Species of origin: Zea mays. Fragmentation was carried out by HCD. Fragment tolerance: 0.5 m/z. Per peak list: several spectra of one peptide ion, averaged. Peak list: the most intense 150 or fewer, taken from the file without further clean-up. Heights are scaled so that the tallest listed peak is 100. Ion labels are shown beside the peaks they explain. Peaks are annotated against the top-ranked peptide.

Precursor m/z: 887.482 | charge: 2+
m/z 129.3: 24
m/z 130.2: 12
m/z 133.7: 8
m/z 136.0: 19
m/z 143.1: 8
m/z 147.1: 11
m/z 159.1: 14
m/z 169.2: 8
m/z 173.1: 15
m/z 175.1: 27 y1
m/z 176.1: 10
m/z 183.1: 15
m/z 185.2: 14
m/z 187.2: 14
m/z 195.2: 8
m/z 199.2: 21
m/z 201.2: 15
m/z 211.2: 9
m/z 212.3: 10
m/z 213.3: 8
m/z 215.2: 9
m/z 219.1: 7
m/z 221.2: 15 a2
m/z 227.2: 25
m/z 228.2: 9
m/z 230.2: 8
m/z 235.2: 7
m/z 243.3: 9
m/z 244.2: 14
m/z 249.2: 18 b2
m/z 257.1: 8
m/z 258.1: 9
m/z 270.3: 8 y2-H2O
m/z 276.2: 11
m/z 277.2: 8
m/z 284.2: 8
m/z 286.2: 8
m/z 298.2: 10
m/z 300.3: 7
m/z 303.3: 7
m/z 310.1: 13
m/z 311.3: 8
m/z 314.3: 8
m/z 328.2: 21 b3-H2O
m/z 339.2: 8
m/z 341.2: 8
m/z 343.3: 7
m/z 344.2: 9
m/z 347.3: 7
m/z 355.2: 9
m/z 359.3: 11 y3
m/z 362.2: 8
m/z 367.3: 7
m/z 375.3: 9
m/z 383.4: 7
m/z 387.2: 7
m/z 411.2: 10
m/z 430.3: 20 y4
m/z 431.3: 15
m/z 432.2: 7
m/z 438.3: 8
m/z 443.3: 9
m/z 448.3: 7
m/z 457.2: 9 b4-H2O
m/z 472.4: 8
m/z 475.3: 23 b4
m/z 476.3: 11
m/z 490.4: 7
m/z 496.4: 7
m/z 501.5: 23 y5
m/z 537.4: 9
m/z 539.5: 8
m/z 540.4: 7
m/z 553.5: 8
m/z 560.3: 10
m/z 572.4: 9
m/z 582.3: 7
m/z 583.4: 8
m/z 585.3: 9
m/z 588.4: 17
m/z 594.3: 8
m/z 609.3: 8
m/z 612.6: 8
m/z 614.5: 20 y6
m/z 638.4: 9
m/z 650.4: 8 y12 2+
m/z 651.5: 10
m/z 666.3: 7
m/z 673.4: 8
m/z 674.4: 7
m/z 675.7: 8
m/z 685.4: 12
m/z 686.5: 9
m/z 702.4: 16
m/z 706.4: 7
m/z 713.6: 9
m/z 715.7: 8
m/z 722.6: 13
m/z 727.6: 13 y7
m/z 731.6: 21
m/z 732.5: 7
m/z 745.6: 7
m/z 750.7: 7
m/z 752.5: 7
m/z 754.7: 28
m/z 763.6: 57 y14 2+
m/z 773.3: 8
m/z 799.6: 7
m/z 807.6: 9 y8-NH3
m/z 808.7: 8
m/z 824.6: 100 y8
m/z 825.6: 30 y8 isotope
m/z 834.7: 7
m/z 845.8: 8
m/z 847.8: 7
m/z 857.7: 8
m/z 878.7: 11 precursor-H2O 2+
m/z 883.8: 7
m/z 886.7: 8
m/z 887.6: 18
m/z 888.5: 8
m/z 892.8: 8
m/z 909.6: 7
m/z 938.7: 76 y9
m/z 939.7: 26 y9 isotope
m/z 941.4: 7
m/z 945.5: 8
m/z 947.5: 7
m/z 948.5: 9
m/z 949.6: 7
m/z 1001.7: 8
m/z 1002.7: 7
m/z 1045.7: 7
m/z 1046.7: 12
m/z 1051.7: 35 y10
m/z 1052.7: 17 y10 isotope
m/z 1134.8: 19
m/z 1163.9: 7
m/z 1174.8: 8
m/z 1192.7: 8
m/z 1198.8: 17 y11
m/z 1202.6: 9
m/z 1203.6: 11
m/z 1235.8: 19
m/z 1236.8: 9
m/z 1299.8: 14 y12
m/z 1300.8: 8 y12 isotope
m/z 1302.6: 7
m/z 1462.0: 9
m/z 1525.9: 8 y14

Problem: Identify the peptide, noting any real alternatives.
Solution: {"FTPETM[+15.9949]INPLLAAAIR": 0.99}

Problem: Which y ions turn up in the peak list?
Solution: y1, y3, y4, y5, y6, y7, y8, y9, y10, y11, y12 and y14.

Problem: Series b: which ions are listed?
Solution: b2 and b4.

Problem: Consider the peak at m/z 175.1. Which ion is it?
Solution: m/z 175.1 = y1; the last residue (R), charge 1+.

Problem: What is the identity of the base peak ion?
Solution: The signal at m/z 824.6 is annotated y8: the last 8 residues (PLLAAAIR), charge 1+.